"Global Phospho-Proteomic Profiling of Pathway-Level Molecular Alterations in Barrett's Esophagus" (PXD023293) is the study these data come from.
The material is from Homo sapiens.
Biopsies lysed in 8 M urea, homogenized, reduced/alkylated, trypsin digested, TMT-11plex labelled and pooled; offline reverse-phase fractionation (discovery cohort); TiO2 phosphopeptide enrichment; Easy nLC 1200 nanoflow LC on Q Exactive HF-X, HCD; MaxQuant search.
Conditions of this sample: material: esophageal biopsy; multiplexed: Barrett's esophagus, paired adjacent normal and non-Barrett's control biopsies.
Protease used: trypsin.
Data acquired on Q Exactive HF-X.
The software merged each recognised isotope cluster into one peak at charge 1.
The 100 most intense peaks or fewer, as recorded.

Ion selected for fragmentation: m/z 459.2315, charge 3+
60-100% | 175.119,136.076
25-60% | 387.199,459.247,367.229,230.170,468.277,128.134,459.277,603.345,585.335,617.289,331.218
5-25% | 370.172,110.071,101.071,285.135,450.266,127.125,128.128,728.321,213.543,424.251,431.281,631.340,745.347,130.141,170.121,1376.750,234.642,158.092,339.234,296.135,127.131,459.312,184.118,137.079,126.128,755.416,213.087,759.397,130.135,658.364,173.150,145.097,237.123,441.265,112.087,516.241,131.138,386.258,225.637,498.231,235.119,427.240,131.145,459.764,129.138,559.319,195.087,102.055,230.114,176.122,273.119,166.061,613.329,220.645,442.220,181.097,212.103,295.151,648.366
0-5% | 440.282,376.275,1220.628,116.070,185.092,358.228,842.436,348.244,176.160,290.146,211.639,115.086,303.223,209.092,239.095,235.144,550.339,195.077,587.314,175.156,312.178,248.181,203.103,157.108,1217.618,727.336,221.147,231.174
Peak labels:
* 175.12 = y1
* 290.15 = y2
* 387.20 = y3
* 516.24 = y4
* 617.29 = y5
* 745.35 = y6
* 367.23 = b1
* 184.12 = b1++
* 468.28 = b2
* 234.64 = b2++
* 631.34 = b3
* 759.40 = b4
* 157.11 = y1-H2O
* 158.09 = y1-NH3
* 273.12 = y2-NH3
* 370.17 = y3-NH3
* 498.23 = y4-H2O
* 727.34 = y6-H2O
* 728.32 = y6-NH3
* 450.27 = b2-H2O
* 225.64 = b2-H2O++
* 613.33 = b3-H2O
* 842.44 = b5-H2O
* 339.23 = a1
* 440.28 = a2
* 603.35 = a3
* 185.09 = int(PD-CO)
* 212.10 = int(QT-H2O)
* 213.09 = int(PD)
* 230.11 = int(QT)
* 101.07 = imm. Q
* 102.06 = imm. E
* 110.07 = imm. H
* 112.09 = imm. R-NH3
* 136.08 = imm. Y
* 230.17 = tag ion
* 126.13 = reporter ion
* 127.13 = reporter ion
* 127.13 = reporter ion
* 128.13 = reporter ion
* 128.13 = reporter ion
* 129.14 = reporter ion
* 130.14 = reporter ion
* 130.14 = reporter ion
* 131.14 = reporter ion
* 131.15 = reporter ion
* 137.08 = imm. Y M+1
* 176.12 = y1 M+1
* 231.17 = tag ion M+1
* 235.14 = b2++ M+1
Shortlist: {"[TMT6plex]-HTYQTEPDR": "99%"}
PTMs: a TMT 6/10/11-plex tag on the N-terminus | Molecular formula: C56[13C]4H91N16[15N]O20 | Precursor mass error: -0.3 ppm | Share of listed intensity explained: 66% | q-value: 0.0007 | Protein: AMP deaminase 3 (AMPD3, Q01432) | Position in protein: 335-343 | Precursor neutral mass: 1374.673 Da | Order not shown by the fragments: none